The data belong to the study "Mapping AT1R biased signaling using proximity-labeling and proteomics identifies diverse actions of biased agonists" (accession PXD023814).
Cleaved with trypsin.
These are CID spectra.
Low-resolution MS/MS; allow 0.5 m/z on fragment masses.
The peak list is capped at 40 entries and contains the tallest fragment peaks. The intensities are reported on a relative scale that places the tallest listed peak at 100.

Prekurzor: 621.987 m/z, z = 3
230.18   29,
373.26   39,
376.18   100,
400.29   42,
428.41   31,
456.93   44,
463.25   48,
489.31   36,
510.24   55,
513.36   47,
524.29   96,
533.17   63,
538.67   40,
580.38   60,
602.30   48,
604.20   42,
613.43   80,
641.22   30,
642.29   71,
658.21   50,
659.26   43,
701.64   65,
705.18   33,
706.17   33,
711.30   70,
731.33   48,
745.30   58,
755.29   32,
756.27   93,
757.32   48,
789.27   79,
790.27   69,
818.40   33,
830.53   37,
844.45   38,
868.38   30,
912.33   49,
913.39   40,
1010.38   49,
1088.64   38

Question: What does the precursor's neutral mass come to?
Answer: Using (m/z − 1.00728) × 3, the mass is 1862.939 Da.

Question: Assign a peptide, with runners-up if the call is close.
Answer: (+229.16)-WLEMYGVDMHVVR 0.99

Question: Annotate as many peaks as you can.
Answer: 373.26 (y3); 428.41 (y7^2+); 456.93 (y8^2+); 510.24 (y4); 538.67 (y9^2+); 604.20 (y10^2+); 641.22 (y5); 658.21 (b3); 756.27 (y6); 757.32 (y6 13C); 789.27 (b4); 912.33 (y8)

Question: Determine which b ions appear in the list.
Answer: b3 and b4.

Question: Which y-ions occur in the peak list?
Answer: y3, y4, y5, y6, y7, y8, y9 and y10.